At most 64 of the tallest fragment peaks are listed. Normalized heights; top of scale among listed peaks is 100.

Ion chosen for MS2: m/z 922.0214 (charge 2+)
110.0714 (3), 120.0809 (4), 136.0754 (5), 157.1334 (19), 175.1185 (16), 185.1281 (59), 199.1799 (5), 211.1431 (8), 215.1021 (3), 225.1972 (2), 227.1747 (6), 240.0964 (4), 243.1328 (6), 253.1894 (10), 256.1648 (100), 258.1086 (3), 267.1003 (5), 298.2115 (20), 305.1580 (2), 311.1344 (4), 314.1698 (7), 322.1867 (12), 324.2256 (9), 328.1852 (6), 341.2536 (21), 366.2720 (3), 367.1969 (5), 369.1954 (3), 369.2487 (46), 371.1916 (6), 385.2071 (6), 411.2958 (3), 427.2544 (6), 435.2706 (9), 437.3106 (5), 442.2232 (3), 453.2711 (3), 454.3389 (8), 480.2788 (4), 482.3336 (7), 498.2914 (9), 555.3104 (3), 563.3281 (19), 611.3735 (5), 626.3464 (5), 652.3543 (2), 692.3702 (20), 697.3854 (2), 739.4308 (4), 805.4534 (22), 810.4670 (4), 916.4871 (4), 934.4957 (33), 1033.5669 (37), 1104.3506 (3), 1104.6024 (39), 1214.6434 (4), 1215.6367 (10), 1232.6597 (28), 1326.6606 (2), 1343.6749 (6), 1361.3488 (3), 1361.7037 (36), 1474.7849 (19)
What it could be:
* ALALLEQAVEIEQLFR [99%]
Elemental formula: C84H139N21O25
Calculated mass: 1842.0251 Da
Error: +1.7 ppm
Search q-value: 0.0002
Ions assigned:
110.0714 3 n/a
120.0809 4 imm(F)
136.0754 5 n/a
157.1334 19 a2
175.1185 16 y1
185.1281 59 b2
199.1799 5 internal LL-CO
211.1431 8 n/a
215.1021 3 n/a
225.1972 2 n/a
227.1747 6 internal LL
240.0964 4 internal EQ-H2O
243.1328 6 internal LE
253.1894 10 n/a
256.1648 100 b3
258.1086 3 internal EQ
267.1003 5 n/a
298.2115 20 internal LAL
305.1580 2 y2-NH3
311.1344 4 n/a
314.1698 7 n/a
322.1867 12 y2
324.2256 9 n/a
328.1852 6 n/a
341.2536 21 a4
366.2720 3 n/a
367.1969 5 n/a
369.1954 3 n/a
369.2487 46 b4
371.1916 6 internal LEQ
385.2071 6 n/a
411.2958 3 internal LALL
427.2544 6 internal ALLE
435.2706 9 y3
437.3106 5 n/a
442.2232 3 n/a
453.2711 3 n/a
454.3389 8 a5
480.2788 4 n/a
482.3336 7 b5
498.2914 9 n/a
555.3104 3 n/a
563.3281 19 y4
611.3735 5 b6
626.3464 5 n/a
652.3543 2 n/a
692.3702 20 y5
697.3854 2 n/a
739.4308 4 b7
805.4534 22 y6
810.4670 4 b8
916.4871 4 y7-H2O
934.4957 33 y7
1033.5669 37 y8
1104.3506 3 n/a
1104.6024 39 y9
1214.6434 4 y10-H2O
1215.6367 10 y10-NH3
1232.6597 28 y10
1326.6606 2 n/a
1343.6749 6 n/a
1361.3488 3 n/a
1361.7037 36 y11
1474.7849 19 y12

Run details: Protease used: trypsin. The peptide ions were fragmented by HCD; the mass spectrometer was Q Exactive HF.